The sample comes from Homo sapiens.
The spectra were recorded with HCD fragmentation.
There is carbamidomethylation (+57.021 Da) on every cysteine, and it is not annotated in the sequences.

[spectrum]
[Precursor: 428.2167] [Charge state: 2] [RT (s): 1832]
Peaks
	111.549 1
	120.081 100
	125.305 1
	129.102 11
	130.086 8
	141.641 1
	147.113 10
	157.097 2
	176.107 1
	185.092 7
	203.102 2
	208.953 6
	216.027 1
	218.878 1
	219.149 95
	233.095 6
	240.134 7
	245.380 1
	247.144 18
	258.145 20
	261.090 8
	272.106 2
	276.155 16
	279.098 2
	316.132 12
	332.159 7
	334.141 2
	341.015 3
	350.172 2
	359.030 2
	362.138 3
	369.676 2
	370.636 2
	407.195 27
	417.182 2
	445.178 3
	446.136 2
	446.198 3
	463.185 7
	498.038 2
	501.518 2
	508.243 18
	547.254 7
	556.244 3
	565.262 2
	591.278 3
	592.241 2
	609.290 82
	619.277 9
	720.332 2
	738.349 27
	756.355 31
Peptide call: VFTTMEK - almost certain, 99%
Mods: none
Molecular formula: C38H62N8O12S
Error: -2.3 ppm
Bonds covered: 6 of 6
From protein: Glyceraldehyde-3-phosphate dehydrogenase (GAPDH, P04406)
Protein positions: 101-107
Taxon: Homo sapiens
Precursor neutral mass: 854.419 Da
Order not shown by the fragments: none
Peak identities:
ion	m/z
imm. F	120.08
y1-H2O	129.10
y1-NH3	130.09
y1	147.11
int. TT-H2O	185.09
int. TT	203.10
a2	219.15
int. TM	233.10
b2	247.14
y2-H2O	258.15
int. ME	261.09
y2	276.16
int. TTM-H2O	316.13
int. FTT-H2O	332.16
int. TTM	334.14
int. FTT	350.17
int. TME	362.14
y6-H2O++	369.68
y3	407.20
int. TTME	463.19
y4	508.24
y5-H2O	591.28
y5	609.29
y6-H2O	738.35
y6	756.36